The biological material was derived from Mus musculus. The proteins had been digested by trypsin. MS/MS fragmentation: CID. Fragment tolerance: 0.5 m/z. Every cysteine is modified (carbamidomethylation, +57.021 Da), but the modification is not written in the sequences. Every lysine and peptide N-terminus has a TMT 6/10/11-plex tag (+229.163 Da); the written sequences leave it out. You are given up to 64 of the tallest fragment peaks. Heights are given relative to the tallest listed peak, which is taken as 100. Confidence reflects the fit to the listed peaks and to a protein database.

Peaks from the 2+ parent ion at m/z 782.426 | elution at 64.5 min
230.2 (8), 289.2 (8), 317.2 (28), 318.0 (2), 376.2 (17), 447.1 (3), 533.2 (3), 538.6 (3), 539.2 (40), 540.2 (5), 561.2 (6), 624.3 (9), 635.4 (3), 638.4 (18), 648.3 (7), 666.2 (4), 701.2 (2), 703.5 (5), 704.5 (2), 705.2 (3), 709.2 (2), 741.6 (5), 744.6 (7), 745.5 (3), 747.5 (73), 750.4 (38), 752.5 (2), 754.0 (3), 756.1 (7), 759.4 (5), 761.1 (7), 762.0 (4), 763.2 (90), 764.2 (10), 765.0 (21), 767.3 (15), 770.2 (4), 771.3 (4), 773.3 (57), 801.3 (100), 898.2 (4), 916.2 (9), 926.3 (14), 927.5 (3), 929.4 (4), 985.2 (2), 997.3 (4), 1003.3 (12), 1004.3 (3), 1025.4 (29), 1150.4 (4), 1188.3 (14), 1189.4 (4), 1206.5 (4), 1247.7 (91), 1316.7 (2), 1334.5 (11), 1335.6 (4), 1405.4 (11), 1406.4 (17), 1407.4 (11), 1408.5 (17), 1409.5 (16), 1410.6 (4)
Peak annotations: 289.2 -> a1 | 317.2 -> b1 | 376.2 -> y1 | 533.2 -> a3 | 539.2 -> y2 | 540.2 -> y2 iso1 | 561.2 -> b3 | 624.3 -> y8²⁺ | 638.4 -> y3 | 648.3 -> b4 | 763.2 -> b5 | 764.2 -> b5 iso1 | 773.3 -> parent-H2O²⁺ | 801.3 -> y4 | 916.2 -> y5 | 926.3 -> b6 | 1003.3 -> y6 | 1004.3 -> y6 iso1 | 1025.4 -> b7 | 1150.4 -> y7 | 1188.3 -> b8 | 1189.4 -> b8 iso1 | 1247.7 -> y8
Potential peptides:
* SPFSDYVYK - 99%
Modifications: only the fixed ones; Elemental formula: C69[13C]8H112N12[15N]2O20; Calculated monoisotopic mass: 1562.8386 Da; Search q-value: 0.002; Protein: Dihydropyrimidinase-related protein 3 (Dpysl3, Q62188); Protein positions: 472-480; Neutral mass: 1562.837 Da; Cleavage: one end was not made by the enzyme; Order not fixed by the main ion series: none